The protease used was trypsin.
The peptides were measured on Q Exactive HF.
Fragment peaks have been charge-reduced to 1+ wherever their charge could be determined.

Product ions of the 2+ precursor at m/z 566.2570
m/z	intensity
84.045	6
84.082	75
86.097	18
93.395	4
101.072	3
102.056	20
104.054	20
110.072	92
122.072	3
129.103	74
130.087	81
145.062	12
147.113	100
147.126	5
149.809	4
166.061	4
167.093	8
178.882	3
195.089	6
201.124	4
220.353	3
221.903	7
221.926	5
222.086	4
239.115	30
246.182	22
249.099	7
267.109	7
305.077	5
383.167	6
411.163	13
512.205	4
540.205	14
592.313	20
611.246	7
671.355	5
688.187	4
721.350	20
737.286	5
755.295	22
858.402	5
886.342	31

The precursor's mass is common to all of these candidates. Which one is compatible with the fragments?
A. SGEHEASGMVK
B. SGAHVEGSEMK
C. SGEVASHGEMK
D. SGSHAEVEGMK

Answer A: SGEHEASGMVK. Counting the matched b and y ions gives 11 for A, 2 for B, 3 for C and 2 for D.

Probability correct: 99%
Ion assignments:
imm. E-H2O: 84.045
imm. K-NH3: 84.082
imm. E: 102.056
imm. M: 104.054
imm. H: 110.072
y1-H2O+: 129.103
y1-NH3+: 130.087
b2+: 145.062
y1+: 147.113
internal EH-CO: 239.115
y2+: 246.182
internal EH-H2O: 249.099
internal EH: 267.109
a4+: 383.167
b4+: 411.163
b5+: 540.205
y6+: 592.313
b6+: 611.246
y7+: 721.350
b8-H2O+: 737.286
b8+: 755.295
y8+: 858.402
b9+: 886.342